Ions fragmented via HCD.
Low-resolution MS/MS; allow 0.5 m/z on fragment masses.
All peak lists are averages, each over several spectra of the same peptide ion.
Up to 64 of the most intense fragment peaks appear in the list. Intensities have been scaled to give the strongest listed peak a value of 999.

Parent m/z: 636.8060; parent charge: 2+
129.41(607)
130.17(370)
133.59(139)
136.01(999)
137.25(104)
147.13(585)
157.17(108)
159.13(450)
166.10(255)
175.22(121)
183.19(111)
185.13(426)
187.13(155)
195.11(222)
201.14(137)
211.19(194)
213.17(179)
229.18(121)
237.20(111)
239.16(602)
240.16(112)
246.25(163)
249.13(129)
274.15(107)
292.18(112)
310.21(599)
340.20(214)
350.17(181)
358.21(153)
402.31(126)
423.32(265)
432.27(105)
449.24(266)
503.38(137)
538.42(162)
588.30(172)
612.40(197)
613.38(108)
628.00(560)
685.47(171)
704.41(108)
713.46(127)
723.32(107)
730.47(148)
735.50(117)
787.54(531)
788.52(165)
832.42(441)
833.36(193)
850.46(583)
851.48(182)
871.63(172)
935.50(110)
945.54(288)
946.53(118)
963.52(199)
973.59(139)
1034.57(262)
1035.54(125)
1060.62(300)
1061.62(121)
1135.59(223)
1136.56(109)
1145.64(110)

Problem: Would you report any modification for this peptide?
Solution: Nope.

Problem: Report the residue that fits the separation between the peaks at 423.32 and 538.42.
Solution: Peak-to-peak difference 115.10; matches aspartate (D), residue mass 115.03.

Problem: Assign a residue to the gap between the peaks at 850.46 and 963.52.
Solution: The interval measures 113.06 and matches leucine or isoleucine (L/I), residue mass 113.08.

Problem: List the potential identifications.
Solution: HTYWFDIYK
Confidence: 99%

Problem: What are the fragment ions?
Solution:
y1	147.13
y2	310.21
y3	423.32
y4	538.42
y5	685.47
y6	871.63
y7	1034.57
y8	1135.59
b2	239.16
b3	402.31
b4	588.30
b5	735.50
b6	850.46
b7	963.52
y2-H2O	292.18
b6-H2O	832.42
b7-H2O	945.54
a2	211.19
a7	935.50
precursor-H2O^2	628.00
imm Y	136.01
imm W	159.13
b6-H2O isotope	833.36
b6 isotope	851.48
b7-H2O isotope	946.53
y7 isotope	1035.54
y8 isotope	1136.56

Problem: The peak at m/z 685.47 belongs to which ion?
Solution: At m/z 685.47 the ion is y5, which denotes the last 5 residues (FDIYK), charge 1+.